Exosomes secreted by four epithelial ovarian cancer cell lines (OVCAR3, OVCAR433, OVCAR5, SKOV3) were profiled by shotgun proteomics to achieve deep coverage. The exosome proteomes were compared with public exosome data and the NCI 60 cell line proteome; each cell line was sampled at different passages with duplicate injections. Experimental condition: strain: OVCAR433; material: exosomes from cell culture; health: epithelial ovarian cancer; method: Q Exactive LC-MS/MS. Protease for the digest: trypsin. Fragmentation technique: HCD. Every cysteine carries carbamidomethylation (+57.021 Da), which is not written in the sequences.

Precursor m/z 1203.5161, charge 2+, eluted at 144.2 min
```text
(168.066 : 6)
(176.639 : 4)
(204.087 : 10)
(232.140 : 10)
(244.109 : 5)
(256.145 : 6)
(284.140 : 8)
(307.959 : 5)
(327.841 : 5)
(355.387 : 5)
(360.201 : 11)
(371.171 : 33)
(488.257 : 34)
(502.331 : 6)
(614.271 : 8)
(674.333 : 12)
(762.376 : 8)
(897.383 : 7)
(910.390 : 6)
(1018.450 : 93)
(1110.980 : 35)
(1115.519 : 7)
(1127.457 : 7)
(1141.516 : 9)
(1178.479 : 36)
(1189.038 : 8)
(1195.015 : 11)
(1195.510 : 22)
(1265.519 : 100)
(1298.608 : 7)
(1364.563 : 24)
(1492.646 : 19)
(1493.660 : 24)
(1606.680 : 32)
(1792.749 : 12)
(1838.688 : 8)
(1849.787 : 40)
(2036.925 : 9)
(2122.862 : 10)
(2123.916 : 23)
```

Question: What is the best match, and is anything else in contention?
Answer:
* WPSWGWNQVSCPCSWQQGR (high, 99%)

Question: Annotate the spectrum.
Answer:
m/z 1265.519: y10
m/z 1018.450: y8
m/z 1849.787: y15
m/z 1178.479: y9
m/z 488.257: y4
m/z 371.171: b3
m/z 1606.680: y13
m/z 1493.660: y12 iso1
m/z 1364.563: y11
m/z 1195.510: precursor-NH3++ iso1
m/z 1492.646: y12
m/z 1792.749: y14
m/z 674.333: y5
m/z 360.201: y3
m/z 1195.015: precursor-NH3++
m/z 232.140: y2
m/z 2122.862: y17
m/z 1141.516: b9
m/z 284.140: b2
m/z 614.271: b5
m/z 897.383: b7-NH3
m/z 256.145: a2
m/z 244.109: int WG

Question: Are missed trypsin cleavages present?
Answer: Missed cleavages: none.